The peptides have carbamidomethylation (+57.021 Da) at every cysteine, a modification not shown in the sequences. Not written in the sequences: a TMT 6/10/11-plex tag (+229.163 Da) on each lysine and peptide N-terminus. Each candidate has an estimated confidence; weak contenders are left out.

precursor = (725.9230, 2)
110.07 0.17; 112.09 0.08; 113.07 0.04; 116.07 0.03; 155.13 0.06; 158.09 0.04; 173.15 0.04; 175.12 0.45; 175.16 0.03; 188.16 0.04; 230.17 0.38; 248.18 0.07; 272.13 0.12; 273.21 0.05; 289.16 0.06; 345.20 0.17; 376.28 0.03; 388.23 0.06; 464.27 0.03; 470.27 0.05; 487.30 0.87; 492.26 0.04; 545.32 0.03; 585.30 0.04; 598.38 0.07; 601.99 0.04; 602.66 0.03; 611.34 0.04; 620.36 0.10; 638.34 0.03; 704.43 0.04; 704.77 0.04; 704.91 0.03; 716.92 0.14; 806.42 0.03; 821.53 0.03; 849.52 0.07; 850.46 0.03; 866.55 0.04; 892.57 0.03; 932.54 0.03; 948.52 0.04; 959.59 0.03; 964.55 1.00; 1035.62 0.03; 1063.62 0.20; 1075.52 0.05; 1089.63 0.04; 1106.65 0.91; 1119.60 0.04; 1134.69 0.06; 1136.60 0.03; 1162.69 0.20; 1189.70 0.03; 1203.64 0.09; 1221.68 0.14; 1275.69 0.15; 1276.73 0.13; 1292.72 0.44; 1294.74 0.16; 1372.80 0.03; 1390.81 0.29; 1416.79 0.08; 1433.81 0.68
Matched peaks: 964.55 = b4, 1106.65 = y7, 487.30 = y4, 175.12 = y1, 230.17 = cleaved tag, 1162.69 = b6, 1063.62 = b5, 345.20 = b1, 716.92 = precursor-H2O^2+, 1276.73 = b7, 272.13 = y2-NH3, 620.36 = int FKD, 112.09 = imm(R-NH3), 849.52 = b3, 289.16 = y2, 1134.69 = a6, 388.23 = y3, 470.27 = y4-NH3, 585.30 = y5-NH3, 158.09 = y1-NH3, 1089.63 = y7-NH3, 492.26 = b2, 959.59 = y6, 464.27 = a2, 821.53 = a3, 545.32 = y7-NH3^2+, 1035.62 = a5
ID: DFKDVVNR [very strong, 99%]
Precursor mass error: -2.1 ppm
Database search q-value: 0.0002
Order not fixed by the main ion series: none

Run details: Origin (species): Staphylococcus aureus. The proteins had been digested by trypsin. Recorded on Q Exactive.